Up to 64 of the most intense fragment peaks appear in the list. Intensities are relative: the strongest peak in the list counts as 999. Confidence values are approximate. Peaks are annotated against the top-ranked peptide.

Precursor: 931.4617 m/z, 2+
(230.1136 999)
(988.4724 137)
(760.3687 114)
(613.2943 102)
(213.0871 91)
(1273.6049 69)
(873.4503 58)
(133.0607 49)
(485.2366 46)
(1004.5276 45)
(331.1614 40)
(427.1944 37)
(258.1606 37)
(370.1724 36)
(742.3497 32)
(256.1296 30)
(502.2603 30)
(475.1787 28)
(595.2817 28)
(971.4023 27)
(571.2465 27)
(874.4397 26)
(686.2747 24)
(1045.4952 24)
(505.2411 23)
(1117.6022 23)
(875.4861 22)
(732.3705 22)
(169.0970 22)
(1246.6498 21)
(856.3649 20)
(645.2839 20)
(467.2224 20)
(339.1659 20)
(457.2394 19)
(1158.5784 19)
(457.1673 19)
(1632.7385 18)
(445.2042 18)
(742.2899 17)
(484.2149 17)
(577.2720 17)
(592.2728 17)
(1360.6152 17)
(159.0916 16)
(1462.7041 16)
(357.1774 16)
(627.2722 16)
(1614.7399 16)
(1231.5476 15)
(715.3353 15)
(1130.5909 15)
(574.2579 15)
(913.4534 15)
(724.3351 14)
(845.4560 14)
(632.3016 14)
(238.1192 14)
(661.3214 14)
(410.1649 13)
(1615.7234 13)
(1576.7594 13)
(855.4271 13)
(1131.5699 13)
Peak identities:
875.49: y9
1004.53: y10 +E
1117.60: y11 +I
1246.65: y12 +E
1462.70: y14 +SE
1576.76: y15 +N
1360.62: b13
258.16: a2
159.09: immonium W
Rank 1: WVNSEEIEGSSAAELLK (0.90)
Modified residues: none
Mass error: -0.9 ppm
Explained intensity: 7%
Stretches of unproven order: W1-V2, S4-E5, G9-A13, E14-K17

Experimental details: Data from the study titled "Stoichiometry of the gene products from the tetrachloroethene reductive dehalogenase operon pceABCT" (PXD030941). Cleavage enzyme: trypsin. Instrument | Orbitrap Exploris 480.